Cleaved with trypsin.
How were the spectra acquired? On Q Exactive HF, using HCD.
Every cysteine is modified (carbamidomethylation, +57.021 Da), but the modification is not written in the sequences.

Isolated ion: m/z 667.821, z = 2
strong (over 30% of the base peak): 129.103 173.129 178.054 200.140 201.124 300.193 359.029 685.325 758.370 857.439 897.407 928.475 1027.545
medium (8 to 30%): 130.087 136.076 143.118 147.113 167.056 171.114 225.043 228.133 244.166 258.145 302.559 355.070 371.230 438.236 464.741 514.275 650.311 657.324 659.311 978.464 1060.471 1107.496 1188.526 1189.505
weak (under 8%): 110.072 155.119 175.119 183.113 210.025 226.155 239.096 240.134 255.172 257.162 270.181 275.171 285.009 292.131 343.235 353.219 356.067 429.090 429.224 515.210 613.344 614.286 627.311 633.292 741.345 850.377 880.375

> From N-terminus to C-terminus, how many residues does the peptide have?
Its length is 11 residues.

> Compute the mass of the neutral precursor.
Result 1333.627 Da; calc: (m/z − 1.00728) × 2.

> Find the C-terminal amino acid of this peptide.
K, lysine.

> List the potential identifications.
  NLEGRDPDYQK 98%

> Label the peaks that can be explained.
129.103 [y1-18], 130.087 [y1-17], 136.076 [immonium Y], 147.113 [y1], 200.140 [a2], 228.133 [b2], 257.162 [y2-18], 258.145 [y2-17], 275.171 [y2], 438.236 [y3], 633.292 [y5-17], 650.311 [y5], 659.311 [prec-17(2+)], 685.325 [b6], 880.375 [b8-17], 897.407 [b8], 978.464 [y8], 1060.471 [b9], 1107.496 [y9], 1188.526 [b10]

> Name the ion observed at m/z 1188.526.
Peak at m/z 1188.526, assigned b10: the first 10 residues (NLEGRDPDYQ), charge 1+.

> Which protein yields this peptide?
Cadherin-related family member 1 (GEV33_013496, A0A8J6H728), residues 2606 to 2616.

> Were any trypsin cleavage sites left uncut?
1, namely after R5.

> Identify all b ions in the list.
b2, b6, b8, b9 and b10.